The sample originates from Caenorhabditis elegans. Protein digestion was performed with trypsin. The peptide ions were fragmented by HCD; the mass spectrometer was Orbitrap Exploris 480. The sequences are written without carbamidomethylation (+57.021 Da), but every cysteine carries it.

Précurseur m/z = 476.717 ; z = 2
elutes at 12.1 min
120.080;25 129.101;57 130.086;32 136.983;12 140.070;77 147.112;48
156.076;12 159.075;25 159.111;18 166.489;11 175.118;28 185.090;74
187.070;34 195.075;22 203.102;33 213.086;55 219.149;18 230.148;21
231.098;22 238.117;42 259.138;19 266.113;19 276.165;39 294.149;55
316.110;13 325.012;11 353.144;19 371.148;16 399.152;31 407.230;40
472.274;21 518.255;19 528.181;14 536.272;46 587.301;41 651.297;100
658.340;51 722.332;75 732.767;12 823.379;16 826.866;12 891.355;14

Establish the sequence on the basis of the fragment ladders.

Precursor m/z 476.717, charge 2+, neutral mass 951.419 Da.

Beginning at water plus a proton (19.018), read the y ions from the C-terminus:
y1 147.112: +128.094 = K
y2 294.149: +147.037 = M(+15.99)
y3 407.230: +113.081 = L/I
y4 536.272: +129.042 = E
y5 651.297: +115.025 = D
y6 722.332: +71.035 = A
y7 823.379: +101.047 = T
Remainder from the last y ion to MH+: 129.05 = E

Peptide matched to the spectrum: ETADELM(ox)K, computed mass 951.422 Da. These steps cannot tell L from I.

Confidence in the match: 99%
Ions assigned: y1-H2O (129.101) | y1-NH3 (130.086) | y1 (147.112) | int. AD-CO (159.075) | int. AD (187.070) | a2 (203.102) | b2-H2O (213.086) | y2-CH4SO (230.148) | b2 (231.098) | y2 (294.149) | int. ADE (316.110) | b4-H2O (399.152) | y3 (407.230) | y4-CH4SO (472.274) | y4-H2O (518.255) | b5-H2O (528.181) | y4 (536.272) | y5-CH4SO (587.301) | y5 (651.297) | y6-CH4SO (658.340) | y6 (722.332) | y7 (823.379)